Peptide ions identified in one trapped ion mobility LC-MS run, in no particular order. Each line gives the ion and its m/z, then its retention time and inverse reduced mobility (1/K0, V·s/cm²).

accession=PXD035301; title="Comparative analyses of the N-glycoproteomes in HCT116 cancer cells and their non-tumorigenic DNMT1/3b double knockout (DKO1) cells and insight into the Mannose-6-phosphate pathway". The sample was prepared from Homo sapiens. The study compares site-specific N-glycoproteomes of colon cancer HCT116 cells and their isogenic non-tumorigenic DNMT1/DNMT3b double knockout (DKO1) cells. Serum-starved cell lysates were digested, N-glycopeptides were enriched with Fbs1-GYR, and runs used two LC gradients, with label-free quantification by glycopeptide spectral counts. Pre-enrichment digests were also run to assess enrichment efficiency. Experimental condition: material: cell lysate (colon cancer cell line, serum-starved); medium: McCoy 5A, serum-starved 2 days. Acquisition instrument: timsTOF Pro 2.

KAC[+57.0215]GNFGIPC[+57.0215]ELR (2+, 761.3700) RT 24.0 min; 1/K0 = 1.013
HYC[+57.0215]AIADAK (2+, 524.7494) RT 7.3 min; 1/K0 = 0.900
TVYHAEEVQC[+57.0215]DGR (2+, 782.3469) RT 10.7 min; 1/K0 = 1.026
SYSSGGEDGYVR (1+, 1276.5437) RT 12.3 min; 1/K0 = 1.538
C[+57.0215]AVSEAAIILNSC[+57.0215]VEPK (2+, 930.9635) RT 36.8 min; 1/K0 = 1.232
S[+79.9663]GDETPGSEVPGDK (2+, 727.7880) RT 15.8 min; 1/K0 = 1.002
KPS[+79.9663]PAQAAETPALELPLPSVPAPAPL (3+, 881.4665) RT 51.3 min; 1/K0 = 0.993
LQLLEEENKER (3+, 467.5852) RT 18.0 min; 1/K0 = 0.801
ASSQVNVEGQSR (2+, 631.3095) RT 8.0 min; 1/K0 = 0.928
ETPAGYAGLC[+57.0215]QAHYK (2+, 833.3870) RT 18.8 min; 1/K0 = 1.134
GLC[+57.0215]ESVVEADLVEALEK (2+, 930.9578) RT 48.2 min; 1/K0 = 1.140
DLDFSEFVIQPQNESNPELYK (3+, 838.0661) RT 47.8 min; 1/K0 = 0.960
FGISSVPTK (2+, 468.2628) RT 21.7 min; 1/K0 = 0.805
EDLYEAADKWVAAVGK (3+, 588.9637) RT 41.3 min; 1/K0 = 0.800
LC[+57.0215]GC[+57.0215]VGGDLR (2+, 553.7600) RT 16.4 min; 1/K0 = 0.893
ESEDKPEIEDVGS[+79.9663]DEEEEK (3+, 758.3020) RT 20.1 min; 1/K0 = 0.913
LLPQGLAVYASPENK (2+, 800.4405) RT 33.8 min; 1/K0 = 1.136
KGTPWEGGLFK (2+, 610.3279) RT 26.0 min; 1/K0 = 0.946
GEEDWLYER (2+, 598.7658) RT 27.1 min; 1/K0 = 0.921
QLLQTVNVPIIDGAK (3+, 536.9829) RT 40.7 min; 1/K0 = 0.833
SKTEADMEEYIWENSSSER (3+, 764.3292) RT 29.9 min; 1/K0 = 0.920
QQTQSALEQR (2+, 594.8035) RT 7.6 min; 1/K0 = 0.915
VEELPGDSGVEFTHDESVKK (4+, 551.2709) RT 22.3 min; 1/K0 = 0.827
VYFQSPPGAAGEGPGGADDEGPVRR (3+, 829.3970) RT 24.2 min; 1/K0 = 0.935
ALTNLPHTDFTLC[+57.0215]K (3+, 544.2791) RT 30.2 min; 1/K0 = 0.827
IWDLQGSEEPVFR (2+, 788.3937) RT 38.0 min; 1/K0 = 1.042
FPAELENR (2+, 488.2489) RT 18.8 min; 1/K0 = 0.838
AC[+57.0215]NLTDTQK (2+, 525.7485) RT 6.5 min; 1/K0 = 0.867
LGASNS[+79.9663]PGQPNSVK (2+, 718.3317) RT 12.7 min; 1/K0 = 0.968